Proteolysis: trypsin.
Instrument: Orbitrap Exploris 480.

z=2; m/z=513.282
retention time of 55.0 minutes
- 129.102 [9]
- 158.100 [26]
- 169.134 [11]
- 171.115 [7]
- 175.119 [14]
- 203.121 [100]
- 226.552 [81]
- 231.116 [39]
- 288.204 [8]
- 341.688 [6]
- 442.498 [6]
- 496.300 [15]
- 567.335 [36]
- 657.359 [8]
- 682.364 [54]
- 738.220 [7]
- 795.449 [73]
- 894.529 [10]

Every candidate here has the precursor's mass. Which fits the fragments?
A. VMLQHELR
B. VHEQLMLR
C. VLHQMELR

Choose A, VMLQHELR. Match counts for b and y ions: 6 for A, 2 for B and 2 for C.

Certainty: 98%
Ion assignments:
| m/z | ion |
|---|---|
| 175.119 | y1 |
| 203.121 | a2 |
| 231.116 | b2 |
| 288.204 | y2 |
| 341.688 | y5²⁺ |
| 682.364 | y5 |
| 795.449 | y6 |